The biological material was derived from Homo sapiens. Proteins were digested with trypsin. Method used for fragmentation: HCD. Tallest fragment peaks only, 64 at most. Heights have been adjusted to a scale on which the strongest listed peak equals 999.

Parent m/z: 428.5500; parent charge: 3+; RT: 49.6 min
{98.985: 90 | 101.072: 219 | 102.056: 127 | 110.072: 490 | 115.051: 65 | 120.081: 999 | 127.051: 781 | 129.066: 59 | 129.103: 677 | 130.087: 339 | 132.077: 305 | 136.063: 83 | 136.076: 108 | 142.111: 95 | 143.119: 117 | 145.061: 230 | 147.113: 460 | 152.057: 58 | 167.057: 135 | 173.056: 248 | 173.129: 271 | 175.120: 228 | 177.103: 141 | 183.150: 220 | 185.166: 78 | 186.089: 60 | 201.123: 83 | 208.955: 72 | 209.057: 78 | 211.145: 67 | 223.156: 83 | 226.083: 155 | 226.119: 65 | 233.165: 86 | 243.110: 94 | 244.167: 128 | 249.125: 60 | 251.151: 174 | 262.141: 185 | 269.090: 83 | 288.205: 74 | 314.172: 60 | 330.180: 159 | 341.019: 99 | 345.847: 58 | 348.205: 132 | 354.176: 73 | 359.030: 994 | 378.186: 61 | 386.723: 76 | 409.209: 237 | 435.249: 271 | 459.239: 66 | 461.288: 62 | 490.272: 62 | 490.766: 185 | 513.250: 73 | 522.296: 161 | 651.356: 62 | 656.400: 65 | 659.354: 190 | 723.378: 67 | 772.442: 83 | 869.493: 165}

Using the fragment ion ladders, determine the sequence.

Precursor m/z = 428.5500, charge = 3+, neutral mass = 1282.628 Da.

y series (read from the C-terminus; start 19.018, water plus a proton):
y1 147.113: +128.095 = K
y2 262.141: +115.028 = D
y3 409.209: +147.068 = F
y4 522.296: +113.087 = L/I
y5 659.354: +137.058 = H
y6 772.442: +113.088 = L/I
y7 869.493: +97.051 = P
Gap between the last y ion and the whole peptide (MH+): 414.14 = an unassigned stretch

Partial sequence: [gap 414.14]PLHLFDK. L stands for leucine or isoleucine, which have the same mass.

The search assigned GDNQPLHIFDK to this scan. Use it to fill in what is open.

- GDNQ: calculated 414.150, observed 414.14
Calculated mass 1282.631 Da; observed 1282.628 Da.

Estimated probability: 0.99
Fragment ions: 101.072 (imm(Q)), 110.072 (imm(H)), 120.081 (imm(F)), 129.103 (y1-H2O), 130.087 (y1-NH3), 145.061 (a2), 147.113 (y1), 173.056 (b2), 262.141 (y2), 269.090 (b3-H2O), 330.180 (y5++), 348.205 (internal-PLH), 386.723 (y6++), 409.209 (y3), 435.249 (y7++), 461.288 (internal-PLHI), 490.272 (y8-H2O++), 490.766 (y8-NH3++), 513.250 (internal-HIFD), 522.296 (y4), 659.354 (y5), 772.442 (y6), 869.493 (y7)